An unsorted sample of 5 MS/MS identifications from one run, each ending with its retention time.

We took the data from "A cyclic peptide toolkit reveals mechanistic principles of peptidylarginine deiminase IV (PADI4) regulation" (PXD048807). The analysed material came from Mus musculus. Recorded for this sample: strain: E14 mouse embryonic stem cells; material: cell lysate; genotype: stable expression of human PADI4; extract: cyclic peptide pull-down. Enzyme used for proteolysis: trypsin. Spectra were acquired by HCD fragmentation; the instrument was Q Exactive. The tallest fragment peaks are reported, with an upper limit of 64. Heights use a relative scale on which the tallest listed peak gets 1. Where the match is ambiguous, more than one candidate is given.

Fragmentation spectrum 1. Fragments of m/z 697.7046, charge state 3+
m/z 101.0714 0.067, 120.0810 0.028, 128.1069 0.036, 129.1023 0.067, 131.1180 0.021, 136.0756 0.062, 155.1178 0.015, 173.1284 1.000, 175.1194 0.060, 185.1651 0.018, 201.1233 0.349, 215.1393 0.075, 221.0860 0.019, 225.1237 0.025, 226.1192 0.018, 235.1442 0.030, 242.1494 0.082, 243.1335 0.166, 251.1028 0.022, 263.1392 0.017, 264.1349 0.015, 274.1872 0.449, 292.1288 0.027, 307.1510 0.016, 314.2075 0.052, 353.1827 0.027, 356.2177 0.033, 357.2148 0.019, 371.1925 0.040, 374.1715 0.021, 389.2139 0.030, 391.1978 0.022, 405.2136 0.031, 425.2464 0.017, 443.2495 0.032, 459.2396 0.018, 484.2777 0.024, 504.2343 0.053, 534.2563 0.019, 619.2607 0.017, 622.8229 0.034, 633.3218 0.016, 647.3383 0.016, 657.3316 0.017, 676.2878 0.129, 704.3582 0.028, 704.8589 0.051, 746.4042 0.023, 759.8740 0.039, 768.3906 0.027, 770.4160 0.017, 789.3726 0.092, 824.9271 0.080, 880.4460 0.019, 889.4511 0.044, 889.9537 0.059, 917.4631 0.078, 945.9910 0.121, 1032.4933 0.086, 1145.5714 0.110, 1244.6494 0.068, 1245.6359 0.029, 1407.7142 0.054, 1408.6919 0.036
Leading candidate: TVLELQYVLDKLGDDDVR
Certainty: 99%
Explained peaks:
m/z 101.0714 0.067 (imm Q), 120.0810 0.028 (none), 128.1069 0.036 (none), 129.1023 0.067 (none), 131.1180 0.021 (none), 136.0756 0.062 (imm Y), 155.1178 0.015 (none), 173.1284 1.000 (a2), 175.1194 0.060 (y1), 185.1651 0.018 (none), 201.1233 0.349 (b2), 215.1393 0.075 (int LE-CO), 221.0860 0.019 (none), 225.1237 0.025 (int LE-H2O), 226.1192 0.018 (none), 235.1442 0.030 (int YV-CO), 242.1494 0.082 (int LQ), 243.1335 0.166 (int LE), 251.1028 0.022 (none), 263.1392 0.017 (int YV), 264.1349 0.015 (int QY-CO), 274.1872 0.449 (y2), 292.1288 0.027 (int QY), 307.1510 0.016 (none), 314.2075 0.052 (b3), 353.1827 0.027 (int ELQ-H2O), 356.2177 0.033 (int LEL), 357.2148 0.019 (int LDK), 371.1925 0.040 (int ELQ), 374.1715 0.021 (none), 389.2139 0.030 (y3), 391.1978 0.022 (int QYV), 405.2136 0.031 (int LQY), 425.2464 0.017 (none), 443.2495 0.032 (b4), 459.2396 0.018 (y8++), 484.2777 0.024 (int LELQ), 504.2343 0.053 (y4), 534.2563 0.019 (int ELQY), 619.2607 0.017 (y5), 622.8229 0.034 (y11++), 633.3218 0.016 (none), 647.3383 0.016 (none), 657.3316 0.017 (none), 676.2878 0.129 (y6), 704.3582 0.028 (y12++), 704.8589 0.051 (none), 746.4042 0.023 (none), 759.8740 0.039 (y13-NH3++), 768.3906 0.027 (y13++), 770.4160 0.017 (none), 789.3726 0.092 (y7), 824.9271 0.080 (y14++), 880.4460 0.019 (y15-H2O++), 889.4511 0.044 (y15++), 889.9537 0.059 (y15++ 13C), 917.4631 0.078 (y8), 945.9910 0.121 (y16++), 1032.4933 0.086 (y9), 1145.5714 0.110 (y10), 1244.6494 0.068 (y11), 1245.6359 0.029 (none), 1407.7142 0.054 (y12), 1408.6919 0.036 (none)
Elution time: 67.7 minutes

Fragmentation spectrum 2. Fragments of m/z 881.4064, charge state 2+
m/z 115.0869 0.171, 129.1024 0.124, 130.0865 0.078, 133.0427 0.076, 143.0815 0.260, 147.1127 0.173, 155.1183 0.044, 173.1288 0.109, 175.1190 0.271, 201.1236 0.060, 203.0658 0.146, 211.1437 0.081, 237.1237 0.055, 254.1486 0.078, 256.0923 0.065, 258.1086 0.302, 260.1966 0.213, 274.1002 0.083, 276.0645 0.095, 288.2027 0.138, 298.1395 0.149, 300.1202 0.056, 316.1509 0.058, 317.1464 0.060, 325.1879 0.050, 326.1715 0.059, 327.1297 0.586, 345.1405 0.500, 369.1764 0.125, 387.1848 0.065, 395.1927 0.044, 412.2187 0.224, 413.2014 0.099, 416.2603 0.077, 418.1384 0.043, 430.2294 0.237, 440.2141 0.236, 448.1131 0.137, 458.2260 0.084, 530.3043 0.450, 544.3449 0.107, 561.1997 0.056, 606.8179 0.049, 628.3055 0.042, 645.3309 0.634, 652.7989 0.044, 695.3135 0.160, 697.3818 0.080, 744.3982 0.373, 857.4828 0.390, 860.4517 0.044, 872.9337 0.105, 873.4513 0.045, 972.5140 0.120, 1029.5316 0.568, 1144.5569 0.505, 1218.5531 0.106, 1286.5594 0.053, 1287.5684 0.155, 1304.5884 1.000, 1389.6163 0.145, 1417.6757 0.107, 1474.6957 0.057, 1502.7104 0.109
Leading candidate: AADSIC(cam)DGDLVDNQIR
Certainty: 99%
Explained peaks:
m/z 115.0869 0.171 (a2), 129.1024 0.124 (none), 130.0865 0.078 (none), 133.0427 0.076 (imm C(cam)), 143.0815 0.260 (b2), 147.1127 0.173 (none), 155.1183 0.044 (none), 173.1288 0.109 (int SI-CO), 175.1190 0.271 (y1), 201.1236 0.060 (int SI), 203.0658 0.146 (int DS), 211.1437 0.081 (none), 237.1237 0.055 (none), 254.1486 0.078 (none), 256.0923 0.065 (none), 258.1086 0.302 (b3), 260.1966 0.213 (none), 274.1002 0.083 (none), 276.0645 0.095 (int C(cam)D), 288.2027 0.138 (y2), 298.1395 0.149 (int DSI-H2O), 300.1202 0.056 (none), 316.1509 0.058 (int DSI), 317.1464 0.060 (a4), 325.1879 0.050 (none), 326.1715 0.059 (none), 327.1297 0.586 (b4-H2O), 345.1405 0.500 (b4), 369.1764 0.125 (none), 387.1848 0.065 (int ADSI), 395.1927 0.044 (none), 412.2187 0.224 (none), 413.2014 0.099 (none), 416.2603 0.077 (y3), 418.1384 0.043 (none), 430.2294 0.237 (a5), 440.2141 0.236 (b5-H2O), 448.1131 0.137 (int C(cam)DGD), 458.2260 0.084 (b5), 530.3043 0.450 (y4), 544.3449 0.107 (none), 561.1997 0.056 (none), 606.8179 0.049 (none), 628.3055 0.042 (y5-NH3), 645.3309 0.634 (y5), 652.7989 0.044 (y11++), 695.3135 0.160 (none), 697.3818 0.080 (none), 744.3982 0.373 (y6), 857.4828 0.390 (y7), 860.4517 0.044 (none), 872.9337 0.105 (none), 873.4513 0.045 (none), 972.5140 0.120 (y8), 1029.5316 0.568 (y9), 1144.5569 0.505 (y10), 1218.5531 0.106 (none), 1286.5594 0.053 (none), 1287.5684 0.155 (y11-NH3), 1304.5884 1.000 (y11), 1389.6163 0.145 (none), 1417.6757 0.107 (y12), 1474.6957 0.057 (none), 1502.7104 0.109 (none)
Another precursor seems to contribute: RGPC(cam)IIYNEDNGIIK (2+, m/z 881.45): y1 147.1127, y2 260.1966, y5 544.3449, b6 697.3818, b10 1218.5531, b12 1389.6163, b13 1502.7104
Elution time: 47.5 minutes

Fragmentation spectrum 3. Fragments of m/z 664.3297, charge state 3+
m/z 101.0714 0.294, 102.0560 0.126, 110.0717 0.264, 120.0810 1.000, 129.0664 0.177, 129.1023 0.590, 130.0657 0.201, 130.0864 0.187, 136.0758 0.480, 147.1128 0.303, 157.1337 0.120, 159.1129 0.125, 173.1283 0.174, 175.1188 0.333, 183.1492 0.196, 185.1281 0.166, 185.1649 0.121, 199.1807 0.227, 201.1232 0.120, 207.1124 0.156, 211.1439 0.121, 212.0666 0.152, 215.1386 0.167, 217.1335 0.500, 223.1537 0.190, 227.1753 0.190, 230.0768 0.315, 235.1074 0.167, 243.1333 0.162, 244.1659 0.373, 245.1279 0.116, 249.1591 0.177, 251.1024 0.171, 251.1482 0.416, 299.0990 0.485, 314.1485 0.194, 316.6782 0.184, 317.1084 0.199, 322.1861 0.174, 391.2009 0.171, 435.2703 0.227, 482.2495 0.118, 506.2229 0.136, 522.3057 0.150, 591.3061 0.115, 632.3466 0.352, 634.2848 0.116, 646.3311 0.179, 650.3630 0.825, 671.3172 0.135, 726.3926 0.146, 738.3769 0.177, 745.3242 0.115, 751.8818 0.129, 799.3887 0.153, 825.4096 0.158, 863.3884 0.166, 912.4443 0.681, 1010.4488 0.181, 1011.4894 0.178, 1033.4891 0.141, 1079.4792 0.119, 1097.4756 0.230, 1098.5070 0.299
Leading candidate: HLALSQPFSFTQQDM(ox)PK
Certainty: 99%
Explained peaks:
m/z 101.0714 0.294 (imm Q), 102.0560 0.126 (none), 110.0717 0.264 (imm H), 120.0810 1.000 (imm F), 129.0664 0.177 (none), 129.1023 0.590 (y1-H2O), 130.0657 0.201 (none), 130.0864 0.187 (y1-NH3), 136.0758 0.480 (none), 147.1128 0.303 (y1), 157.1337 0.120 (int LA-CO), 159.1129 0.125 (none), 173.1283 0.174 (int LS-CO), 175.1188 0.333 (none), 183.1492 0.196 (none), 185.1281 0.166 (int LA), 185.1649 0.121 (none), 199.1807 0.227 (none), 201.1232 0.120 (int LS), 207.1124 0.156 (int FS-CO), 211.1439 0.121 (none), 212.0666 0.152 (none), 215.1386 0.167 (none), 217.1335 0.500 (int PF-CO), 223.1537 0.190 (a2), 227.1753 0.190 (none), 230.0768 0.315 (none), 235.1074 0.167 (int FS), 243.1333 0.162 (none), 244.1659 0.373 (y2), 245.1279 0.116 (int PF), 249.1591 0.177 (none), 251.1024 0.171 (none), 251.1482 0.416 (b2), 299.0990 0.485 (none), 314.1485 0.194 (none), 316.6782 0.184 (b6-H2O++), 317.1084 0.199 (none), 322.1861 0.174 (b3), 391.2009 0.171 (y3), 435.2703 0.227 (b4), 482.2495 0.118 (b9-H2O++), 506.2229 0.136 (y4), 522.3057 0.150 (b5), 591.3061 0.115 (none), 632.3466 0.352 (b6-H2O), 634.2848 0.116 (y5), 646.3311 0.179 (none), 650.3630 0.825 (b6), 671.3172 0.135 (y11++), 726.3926 0.146 (none), 738.3769 0.177 (none), 745.3242 0.115 (y6-NH3), 751.8818 0.129 (none), 799.3887 0.153 (y7-CH4SO), 825.4096 0.158 (none), 863.3884 0.166 (y7), 912.4443 0.681 (none), 1010.4488 0.181 (y8), 1011.4894 0.178 (none), 1033.4891 0.141 (y9-CH4SO), 1079.4792 0.119 (y9-H2O), 1097.4756 0.230 (y9), 1098.5070 0.299 (none)
Elution time: 52.7 minutes

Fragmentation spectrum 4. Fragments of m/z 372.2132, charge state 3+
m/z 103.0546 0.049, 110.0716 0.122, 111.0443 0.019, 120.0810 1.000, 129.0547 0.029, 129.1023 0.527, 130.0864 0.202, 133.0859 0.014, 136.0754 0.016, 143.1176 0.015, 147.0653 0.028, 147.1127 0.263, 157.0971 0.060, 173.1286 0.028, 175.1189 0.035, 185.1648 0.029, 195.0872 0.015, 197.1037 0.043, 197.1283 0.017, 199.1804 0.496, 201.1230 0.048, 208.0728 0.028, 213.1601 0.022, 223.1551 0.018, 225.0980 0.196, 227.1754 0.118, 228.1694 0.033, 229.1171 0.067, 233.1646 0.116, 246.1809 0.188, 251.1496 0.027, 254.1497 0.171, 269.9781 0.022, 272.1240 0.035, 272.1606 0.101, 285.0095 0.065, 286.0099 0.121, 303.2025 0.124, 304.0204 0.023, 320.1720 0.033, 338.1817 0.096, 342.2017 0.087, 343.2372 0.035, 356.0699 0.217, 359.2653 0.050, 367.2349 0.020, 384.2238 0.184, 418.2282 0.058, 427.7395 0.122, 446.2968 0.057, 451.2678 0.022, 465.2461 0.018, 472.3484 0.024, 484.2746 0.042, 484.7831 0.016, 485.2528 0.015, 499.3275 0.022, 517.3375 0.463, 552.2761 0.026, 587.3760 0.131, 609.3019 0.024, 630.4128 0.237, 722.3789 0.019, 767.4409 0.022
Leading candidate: FLSHLVDGVK
Certainty: 99%
Explained peaks:
m/z 103.0546 0.049 (none), 110.0716 0.122 (imm H), 111.0443 0.019 (none), 120.0810 1.000 (imm F), 129.0547 0.029 (none), 129.1023 0.527 (y1-H2O), 130.0864 0.202 (y1-NH3), 133.0859 0.014 (none), 136.0754 0.016 (none), 143.1176 0.015 (none), 147.0653 0.028 (none), 147.1127 0.263 (y1), 157.0971 0.060 (none), 173.1286 0.028 (none), 175.1189 0.035 (none), 185.1648 0.029 (none), 195.0872 0.015 (none), 197.1037 0.043 (none), 197.1283 0.017 (none), 199.1804 0.496 (none), 201.1230 0.048 (none), 208.0728 0.028 (none), 213.1601 0.022 (none), 223.1551 0.018 (none), 225.0980 0.196 (none), 227.1754 0.118 (none), 228.1694 0.033 (y2-H2O), 229.1171 0.067 (none), 233.1646 0.116 (a2), 246.1809 0.188 (y2), 251.1496 0.027 (none), 254.1497 0.171 (none), 269.9781 0.022 (none), 272.1240 0.035 (int VDG), 272.1606 0.101 (none), 285.0095 0.065 (none), 286.0099 0.121 (none), 303.2025 0.124 (y3), 304.0204 0.023 (none), 320.1720 0.033 (int LSH-H2O), 338.1817 0.096 (int LSH), 342.2017 0.087 (none), 343.2372 0.035 (none), 356.0699 0.217 (none), 359.2653 0.050 (none), 367.2349 0.020 (none), 384.2238 0.184 (y7++), 418.2282 0.058 (y4), 427.7395 0.122 (y8++), 446.2968 0.057 (none), 451.2678 0.022 (int LSHL), 465.2461 0.018 (int HLVD), 472.3484 0.024 (none), 484.2746 0.042 (none), 484.7831 0.016 (none), 485.2528 0.015 (b4), 499.3275 0.022 (none), 517.3375 0.463 (none), 552.2761 0.026 (none), 587.3760 0.131 (none), 609.3019 0.024 (none), 630.4128 0.237 (none), 722.3789 0.019 (none), 767.4409 0.022 (y7)
Elution time: 45.5 minutes

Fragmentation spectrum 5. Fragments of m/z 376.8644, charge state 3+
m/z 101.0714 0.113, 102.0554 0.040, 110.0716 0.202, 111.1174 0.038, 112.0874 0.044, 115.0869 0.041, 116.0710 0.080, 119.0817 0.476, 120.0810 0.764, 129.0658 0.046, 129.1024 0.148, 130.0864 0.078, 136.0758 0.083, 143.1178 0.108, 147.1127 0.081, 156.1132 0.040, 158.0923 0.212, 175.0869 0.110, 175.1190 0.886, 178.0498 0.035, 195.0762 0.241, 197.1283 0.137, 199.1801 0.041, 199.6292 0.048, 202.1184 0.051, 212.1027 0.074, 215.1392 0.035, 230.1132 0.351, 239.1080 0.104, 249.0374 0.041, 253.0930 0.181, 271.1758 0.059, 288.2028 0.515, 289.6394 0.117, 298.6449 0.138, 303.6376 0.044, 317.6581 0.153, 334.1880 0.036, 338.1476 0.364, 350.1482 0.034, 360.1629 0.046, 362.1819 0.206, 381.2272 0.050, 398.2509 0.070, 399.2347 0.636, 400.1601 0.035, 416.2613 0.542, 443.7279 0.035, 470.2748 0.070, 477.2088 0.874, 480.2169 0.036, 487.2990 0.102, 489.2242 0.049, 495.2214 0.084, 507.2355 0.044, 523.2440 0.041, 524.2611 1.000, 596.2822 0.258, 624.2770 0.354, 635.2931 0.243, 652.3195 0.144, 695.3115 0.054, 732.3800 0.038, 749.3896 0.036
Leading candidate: EIHDFAQLR
Certainty: 99%
Explained peaks:
m/z 101.0714 0.113 (imm Q), 102.0554 0.040 (a1), 110.0716 0.202 (imm H), 111.1174 0.038 (none), 112.0874 0.044 (imm R-NH3), 115.0869 0.041 (none), 116.0710 0.080 (none), 119.0817 0.476 (none), 120.0810 0.764 (imm F), 129.0658 0.046 (none), 129.1024 0.148 (none), 130.0864 0.078 (none), 136.0758 0.083 (none), 143.1178 0.108 (none), 147.1127 0.081 (none), 156.1132 0.040 (none), 158.0923 0.212 (y1-NH3), 175.0869 0.110 (none), 175.1190 0.886 (y1), 178.0498 0.035 (none), 195.0762 0.241 (none), 197.1283 0.137 (none), 199.1801 0.041 (none), 199.6292 0.048 (none), 202.1184 0.051 (none), 212.1027 0.074 (none), 215.1392 0.035 (a2), 230.1132 0.351 (none), 239.1080 0.104 (b4-H2O++), 249.0374 0.041 (none), 253.0930 0.181 (int HD), 271.1758 0.059 (y2-NH3), 288.2028 0.515 (y2), 289.6394 0.117 (none), 298.6449 0.138 (none), 303.6376 0.044 (none), 317.6581 0.153 (none), 334.1880 0.036 (none), 338.1476 0.364 (none), 350.1482 0.034 (none), 360.1629 0.046 (none), 362.1819 0.206 (b3-H2O), 381.2272 0.050 (none), 398.2509 0.070 (y3-H2O), 399.2347 0.636 (y3-NH3), 400.1601 0.035 (int HDF), 416.2613 0.542 (y3), 443.7279 0.035 (y7++), 470.2748 0.070 (y4-NH3), 477.2088 0.874 (b4-H2O), 480.2169 0.036 (none), 487.2990 0.102 (y4), 489.2242 0.049 (none), 495.2214 0.084 (b4), 507.2355 0.044 (none), 523.2440 0.041 (none), 524.2611 1.000 (none), 596.2822 0.258 (none), 624.2770 0.354 (b5-H2O), 635.2931 0.243 (none), 652.3195 0.144 (none), 695.3115 0.054 (b6-H2O), 732.3800 0.038 (none), 749.3896 0.036 (y6)
Elution time: 43.0 minutes